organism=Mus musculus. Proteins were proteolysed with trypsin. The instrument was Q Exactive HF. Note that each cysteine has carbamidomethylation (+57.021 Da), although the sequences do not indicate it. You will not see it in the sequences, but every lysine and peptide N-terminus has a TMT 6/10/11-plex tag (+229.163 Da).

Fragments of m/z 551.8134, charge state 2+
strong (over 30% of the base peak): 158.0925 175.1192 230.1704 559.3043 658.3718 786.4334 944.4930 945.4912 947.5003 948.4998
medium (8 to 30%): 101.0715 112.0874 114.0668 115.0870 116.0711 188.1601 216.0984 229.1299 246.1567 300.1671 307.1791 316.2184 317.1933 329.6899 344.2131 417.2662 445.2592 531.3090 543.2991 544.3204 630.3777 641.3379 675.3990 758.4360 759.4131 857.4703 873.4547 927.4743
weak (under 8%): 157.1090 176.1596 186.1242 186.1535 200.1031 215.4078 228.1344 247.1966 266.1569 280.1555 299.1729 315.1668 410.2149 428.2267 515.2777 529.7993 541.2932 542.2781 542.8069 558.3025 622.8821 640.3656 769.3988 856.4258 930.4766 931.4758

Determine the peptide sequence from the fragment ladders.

The precursor is at m/z 551.8134, its charge is 2+, and its neutral mass is 1101.612 Da.

Start at 19.018 (water plus a proton) and follow the y series from the C-terminus:
y1 175.1192: +156.1014 = R
y2 246.1567: +71.0375 = A
y3 317.1933: +71.0366 = A
y5 544.3204: +227.1271 = maybe A + R, or L/I + N, or Q + V; order not shown
y7 759.4131: +215.0927 = maybe N + T, or Q + S; order not shown
How far from the last y ion to MH+? 343.21 = N with the terminal +229.16

b fragments, read from the N-terminus, starting with one proton (1.007):
b1 344.2131: +343.2058 = N with the terminal +229.16
b2 445.2592: +101.0461 = T
b3 559.3043: +114.0451 = N
b4 658.3718: +99.0675 = V
b5 786.4334: +128.0616 = Q
b6 857.4703: +71.0369 = A
The gap from the last b ion to the whole peptide (MH+, less water) is 227.14, which corresponds to maybe A + R, or L/I + N, or Q + V; order not shown

So the match is NTNVQAAR, and its mass works out to 1101.609 Da.

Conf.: 99%
Assignments:
  559.3043 b3
  175.1192 y1
  658.3718 b4
  230.1704 intact tag
  786.4334 b5
  158.0925 y1-NH3
  630.3777 a4
  101.0715 Imm-Q
  344.2131 b1
  445.2592 b2
  229.1299 y2-NH3
  759.4131 y7
  857.4703 b6
  216.0984 int TN
  112.0874 Imm-R-NH3
  543.2991 precursor-NH3++
  317.1933 y3
  316.2184 a1
  417.2662 a2
  246.1567 y2
  544.3204 y5
  531.3090 a3
  300.1671 y3-NH3
  329.6899 y6++
  758.4360 a5
  769.3988 b5-NH3
  315.1668 int TNV
  228.1344 int VQ
  542.2781 b3-NH3
  200.1031 int QA
  640.3656 b4-H2O
  542.8069 precursor-H2O++
  157.1090 y1-H2O
  541.2932 b3-H2O
  299.1729 int VQA